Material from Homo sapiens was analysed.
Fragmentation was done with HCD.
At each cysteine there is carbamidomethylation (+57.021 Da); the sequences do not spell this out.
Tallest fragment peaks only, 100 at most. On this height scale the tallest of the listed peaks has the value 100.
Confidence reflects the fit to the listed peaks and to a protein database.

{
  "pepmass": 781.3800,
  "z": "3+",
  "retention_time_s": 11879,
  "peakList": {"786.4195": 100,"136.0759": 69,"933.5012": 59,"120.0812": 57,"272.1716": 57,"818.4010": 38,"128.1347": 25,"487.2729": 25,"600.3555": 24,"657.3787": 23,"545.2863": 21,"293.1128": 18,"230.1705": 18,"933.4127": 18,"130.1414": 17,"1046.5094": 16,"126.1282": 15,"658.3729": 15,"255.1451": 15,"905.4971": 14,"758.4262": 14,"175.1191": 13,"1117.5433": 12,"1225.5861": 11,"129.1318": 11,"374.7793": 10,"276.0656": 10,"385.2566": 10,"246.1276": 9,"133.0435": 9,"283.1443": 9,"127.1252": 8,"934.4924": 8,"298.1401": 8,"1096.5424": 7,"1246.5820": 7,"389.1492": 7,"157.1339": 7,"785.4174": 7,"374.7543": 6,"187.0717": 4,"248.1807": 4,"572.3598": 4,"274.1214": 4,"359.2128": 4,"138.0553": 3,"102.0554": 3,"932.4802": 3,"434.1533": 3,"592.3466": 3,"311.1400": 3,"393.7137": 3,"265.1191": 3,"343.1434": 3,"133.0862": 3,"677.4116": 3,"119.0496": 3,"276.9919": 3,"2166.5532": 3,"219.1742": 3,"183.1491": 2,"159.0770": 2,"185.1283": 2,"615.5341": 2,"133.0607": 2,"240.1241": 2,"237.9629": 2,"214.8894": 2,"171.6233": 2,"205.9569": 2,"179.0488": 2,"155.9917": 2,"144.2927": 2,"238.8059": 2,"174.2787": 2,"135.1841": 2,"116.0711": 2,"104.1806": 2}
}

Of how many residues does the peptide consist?
Its length is 19 residues.

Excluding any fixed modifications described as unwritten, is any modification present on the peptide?
Nope.

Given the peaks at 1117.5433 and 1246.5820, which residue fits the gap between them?
Gap 129.0387: glutamate (E), residue mass 129.0426.

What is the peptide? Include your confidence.
TKEQLGEFYEALDCLCIPR
Probability correct: 99%
Also possible: none in contention

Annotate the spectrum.
102.0554 imm(E), 120.0812 imm(F), 133.0435 imm(C(cam)), 136.0759 imm(Y), 175.1191 y1, 255.1451 y2-NH3, 272.1716 y2, 385.2566 y3, 389.1492 internal LDC, 434.1533 internal CLC, 545.2863 y4, 658.3729 y5, 818.4010 y6, 933.4127 y7, 1046.5094 y8, 1096.5424 b9, 1117.5433 y9, 1225.5861 b10, 1246.5820 y10

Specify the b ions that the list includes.
b9 and b10.

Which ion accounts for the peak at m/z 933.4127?
The ion y7 accounts for m/z 933.4127: the last 7 residues (DCLCIPR), charge 1+.

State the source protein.
Alpha-1-acid glycoprotein 2 (ORM2, P19652), residues 152 to 170.

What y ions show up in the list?
y1, y2, y3, y4, y5, y6, y7, y8, y9 and y10.